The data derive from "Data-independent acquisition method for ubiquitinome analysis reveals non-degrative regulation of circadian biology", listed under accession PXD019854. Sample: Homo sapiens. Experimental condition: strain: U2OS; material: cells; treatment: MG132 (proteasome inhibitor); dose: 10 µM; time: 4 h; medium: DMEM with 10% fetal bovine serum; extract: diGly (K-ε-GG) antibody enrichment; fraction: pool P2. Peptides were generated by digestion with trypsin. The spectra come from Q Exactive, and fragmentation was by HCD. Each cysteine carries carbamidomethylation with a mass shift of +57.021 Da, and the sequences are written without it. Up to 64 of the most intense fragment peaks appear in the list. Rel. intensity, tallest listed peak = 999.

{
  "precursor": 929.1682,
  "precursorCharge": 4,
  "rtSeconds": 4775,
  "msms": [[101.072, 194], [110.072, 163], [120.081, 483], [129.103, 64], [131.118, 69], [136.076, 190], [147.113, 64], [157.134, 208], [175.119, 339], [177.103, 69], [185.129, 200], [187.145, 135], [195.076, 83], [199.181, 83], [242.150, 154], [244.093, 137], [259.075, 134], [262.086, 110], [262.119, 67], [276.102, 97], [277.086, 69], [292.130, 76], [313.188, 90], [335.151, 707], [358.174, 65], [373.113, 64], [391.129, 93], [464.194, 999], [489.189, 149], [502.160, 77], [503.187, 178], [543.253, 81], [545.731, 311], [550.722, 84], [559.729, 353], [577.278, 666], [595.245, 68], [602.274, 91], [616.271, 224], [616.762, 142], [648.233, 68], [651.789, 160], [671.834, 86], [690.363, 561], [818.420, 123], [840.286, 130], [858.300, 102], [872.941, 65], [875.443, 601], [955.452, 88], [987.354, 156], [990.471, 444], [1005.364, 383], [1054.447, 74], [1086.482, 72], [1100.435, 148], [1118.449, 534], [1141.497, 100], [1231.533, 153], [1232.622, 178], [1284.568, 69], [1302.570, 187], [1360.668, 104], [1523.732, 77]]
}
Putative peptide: EM(ox)AEHEDFLLALQM(ox)NEEQYQK(gg)DGQLIECR (99%)
Modifications: oxidation on M2, oxidation on M14 and a diglycine remnant of ubiquitin on K21
Chemical formula: C155H241N43O57S3
Calculated mass: 3712.6444 Da
Mass error: -0.2 ppm
Matched intensity: 84%
Protein: E3 ubiquitin-protein ligase RNF216 (RNF216, Q9NWF9)
Species: Homo sapiens
Peak annotations: y3 = 464.19; y2 = 335.15; y4 = 577.28; y7 = 875.44; y5 = 690.36; b9 = 1118.45; Imm-F = 120.08; y8 = 990.47; b8 = 1005.36; b9++ = 559.73; y1 = 175.12; b10++ = 616.27; int(LA-CO) = 157.13; int(LA) = 185.13; Imm-Q = 101.07; Imm-Y = 136.08; b11 = 1302.57; b8++ = 503.19; Imm-H = 110.07; b11++ = 651.79; b8-H2O = 987.35; int(LQ) = 242.15; b10 = 1231.53; b9-H2O = 1100.44; int(NE) = 244.09; b2-H2O = 259.08; b7-H2O = 840.29; y6 = 818.42; int(M(ox)N) = 262.09; y10 = 1360.67; b7 = 858.30; y17-NH3++ = 1141.50; int(QM(ox)) = 276.10; int(M(ox)NE) = 391.13; int(ALQ) = 313.19; y10-H2O++ = 671.83; b9-H2O++ = 550.72; int(QK(gg)DG) = 543.25; y11 = 1523.73; int(QY) = 292.13; b9-CH4SO = 1054.45; b2 = 277.09; b11-H2O = 1284.57; int(K(gg)D) = 358.17